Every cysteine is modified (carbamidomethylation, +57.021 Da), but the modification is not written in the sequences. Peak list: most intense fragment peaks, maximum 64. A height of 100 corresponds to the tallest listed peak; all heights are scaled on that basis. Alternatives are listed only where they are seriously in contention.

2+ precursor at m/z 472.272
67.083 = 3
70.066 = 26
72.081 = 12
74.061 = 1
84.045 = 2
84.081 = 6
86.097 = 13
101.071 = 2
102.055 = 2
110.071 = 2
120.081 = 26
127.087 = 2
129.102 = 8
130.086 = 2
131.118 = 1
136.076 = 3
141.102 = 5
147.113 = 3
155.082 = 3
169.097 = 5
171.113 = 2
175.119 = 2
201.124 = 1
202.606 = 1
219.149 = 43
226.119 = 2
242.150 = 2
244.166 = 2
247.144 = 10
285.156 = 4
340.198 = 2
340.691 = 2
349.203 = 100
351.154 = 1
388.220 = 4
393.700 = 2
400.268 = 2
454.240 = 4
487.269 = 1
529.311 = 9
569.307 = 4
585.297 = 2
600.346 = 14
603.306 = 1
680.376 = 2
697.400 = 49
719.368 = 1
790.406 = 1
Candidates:
1. FVPAERPK (high)
Formula: C44H70N12O11 | Theoretical neutral mass: 942.5287 Da | Bonds covered: 6 of 7 | Neutral mass: 942.529 Da
Annotated peaks:
- 70.07: P immonium
- 72.08: V immonium
- 84.05: E-H2O immonium
- 84.08: K-NH3 immonium
- 102.06: E immonium
- 120.08: F immonium
- 129.10: y1-H2O+
- 130.09: y1-NH3+
- 141.10: int PA-CO
- 147.11: y1+
- 169.10: int PA
- 219.15: a2+
- 244.17: y2+
- 247.14: b2+
- 340.20: y6-H2O++
- 340.69: y6-NH3++
- 349.20: y6++
- 400.27: y3+
- 454.24: int PAER
- 529.31: y4+
- 600.35: y5+
- 680.38: y6-NH3+
- 697.40: y6+

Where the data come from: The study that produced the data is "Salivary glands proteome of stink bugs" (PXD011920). Experimental condition: material: salivary glands (mature females); extract: soluble protein, trypsin digest. Digestion was done with trypsin. The mass spectrometer used for acquisition was Q Exactive Plus.